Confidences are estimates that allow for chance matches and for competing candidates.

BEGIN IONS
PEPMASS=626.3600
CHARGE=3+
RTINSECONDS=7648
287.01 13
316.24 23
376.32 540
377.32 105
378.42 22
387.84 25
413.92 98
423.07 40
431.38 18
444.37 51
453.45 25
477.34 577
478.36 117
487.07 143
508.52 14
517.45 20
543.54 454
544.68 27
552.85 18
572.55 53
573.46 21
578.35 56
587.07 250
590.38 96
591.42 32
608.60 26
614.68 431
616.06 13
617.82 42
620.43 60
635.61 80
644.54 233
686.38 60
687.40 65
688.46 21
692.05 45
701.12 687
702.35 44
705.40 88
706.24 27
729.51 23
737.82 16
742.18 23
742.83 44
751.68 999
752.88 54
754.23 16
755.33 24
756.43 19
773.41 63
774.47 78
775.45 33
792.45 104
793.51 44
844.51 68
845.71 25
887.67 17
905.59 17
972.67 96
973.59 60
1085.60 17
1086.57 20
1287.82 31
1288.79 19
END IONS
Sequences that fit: {"(+229.16)-VEDLSAQLSDLTK(+229.16)": 0.99}
Precursor mass error: +1.2 ppm; Matched intensity: 81%; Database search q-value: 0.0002; Protein's organism: Paratrimastix pyriformis; Neutral mass: 1876.058 Da
Peak assignments: y1 = 376.32 | y1 13C = 377.32 | b6-18^2+ = 413.92 | y6-18^2+ = 444.37 | y6^2+ = 453.45 | y2 = 477.34 | y2 13C = 478.36 | b7^2+ = 487.07 | y7^2+ = 517.45 | b8^2+ = 543.54 | b9^2+ = 587.07 | y3 = 590.38 | y3 13C = 591.42 | b10-18^2+ = 635.61 | b10^2+ or y10-17^2+ = 644.54 | b4 = 686.38 | y4-18 = 687.40 | b11-18^2+ = 692.05 | b11^2+ = 701.12 | y4 = 705.40 | y4 13C = 706.24 | b12^2+ = 751.68 | b5-18 = 755.33 | b5 = 773.41 | y5-18 = 774.47 | y5 = 792.45 | y5 13C = 793.51 | b6 = 844.51 | b6 13C = 845.71 | y6 = 905.59 | b7 = 972.67 | b7 13C = 973.59 | b8 = 1085.60

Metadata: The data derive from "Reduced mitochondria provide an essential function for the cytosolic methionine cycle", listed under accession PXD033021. In terms of species, the sample is from Paratrimastix pyriformis. Conditions of this sample: material: cells; tmt channels: differential centrifugation subcellular fractions (LOPIT). Cleavage enzyme: trypsin. Instrument: Orbitrap Fusion; fragmentation: CID. Expect fragment mass errors of up to 0.5 m/z.